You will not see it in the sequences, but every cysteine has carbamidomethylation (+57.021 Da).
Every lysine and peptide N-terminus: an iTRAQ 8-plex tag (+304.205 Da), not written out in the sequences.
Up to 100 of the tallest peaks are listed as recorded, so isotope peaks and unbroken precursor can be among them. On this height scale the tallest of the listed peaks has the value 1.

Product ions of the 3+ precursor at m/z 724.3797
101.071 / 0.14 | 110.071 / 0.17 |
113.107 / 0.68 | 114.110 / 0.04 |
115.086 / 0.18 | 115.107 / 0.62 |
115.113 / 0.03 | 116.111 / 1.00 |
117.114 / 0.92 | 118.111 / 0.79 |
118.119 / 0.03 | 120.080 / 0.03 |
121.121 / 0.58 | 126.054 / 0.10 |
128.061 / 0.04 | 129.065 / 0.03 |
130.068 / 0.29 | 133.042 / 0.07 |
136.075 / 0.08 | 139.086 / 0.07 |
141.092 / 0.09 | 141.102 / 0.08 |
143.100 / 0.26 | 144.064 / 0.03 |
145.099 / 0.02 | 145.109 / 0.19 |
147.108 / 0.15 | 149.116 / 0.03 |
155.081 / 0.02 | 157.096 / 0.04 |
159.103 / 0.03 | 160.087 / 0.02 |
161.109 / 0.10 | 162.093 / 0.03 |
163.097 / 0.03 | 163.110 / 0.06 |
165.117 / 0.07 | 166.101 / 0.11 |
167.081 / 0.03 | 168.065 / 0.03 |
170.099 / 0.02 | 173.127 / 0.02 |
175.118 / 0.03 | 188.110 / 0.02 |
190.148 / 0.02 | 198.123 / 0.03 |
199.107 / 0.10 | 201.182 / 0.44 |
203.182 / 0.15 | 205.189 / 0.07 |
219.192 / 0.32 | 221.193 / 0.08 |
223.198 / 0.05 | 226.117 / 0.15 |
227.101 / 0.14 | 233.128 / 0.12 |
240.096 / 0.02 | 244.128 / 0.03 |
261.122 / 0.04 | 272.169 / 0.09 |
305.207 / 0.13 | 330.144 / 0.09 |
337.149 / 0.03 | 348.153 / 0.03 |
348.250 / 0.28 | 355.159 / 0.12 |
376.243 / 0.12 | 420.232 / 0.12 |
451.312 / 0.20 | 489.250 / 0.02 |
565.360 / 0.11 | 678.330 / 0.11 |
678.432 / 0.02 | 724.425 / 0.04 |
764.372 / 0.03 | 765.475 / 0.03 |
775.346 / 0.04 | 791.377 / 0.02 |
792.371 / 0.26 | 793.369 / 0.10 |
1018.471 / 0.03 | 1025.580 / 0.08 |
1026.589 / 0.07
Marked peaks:
reporter	116.111
reporter	117.114
reporter	118.111
reporter	113.107
reporter	115.107
reporter	121.121
b5	792.371
y1	451.312
imm. Q	101.071
intact tag	305.207
b1	420.232
b4	678.330
y2	565.360
b5 13C	793.369
imm. Y	136.075
y6	1025.580
y6 13C	1026.589
reporter	114.110
b5-17	775.346
y4	765.475
b7	1018.471
a5	764.372
reporter	115.113
reporter	118.119
b2-18	489.250
y3	678.432
ID: DSGNNPEQPYSLNK
Certainty: high
Chemical formula: C79[13C]14H147N25[15N]2O32
Precursor error: +2.6 ppm
Bond coverage: 9 of 13
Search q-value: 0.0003
Organism: Drosophila melanogaster
Precursor neutral mass: 2170.117 Da

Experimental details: Organism of origin: Drosophila melanogaster. Male reproductive systems (testis, accessory gland, ejaculatory duct and bulb) dissected; proteins extracted, digested, iTRAQ-labelled, phosphopeptides enriched with TiO2; LC-MS/MS on Q Exactive HF. Sample conditions: material: male reproductive system (testis, accessory gland, ejaculatory duct, ejaculatory bulb); extract: TiO2 phosphopeptide enrichment; mixed conditions: Wolbachia wMel-infected and uninfected males, 3 replicates each. Proteolytic enzyme: trypsin. Note that the data were acquired on Q Exactive HF with HCD fragmentation.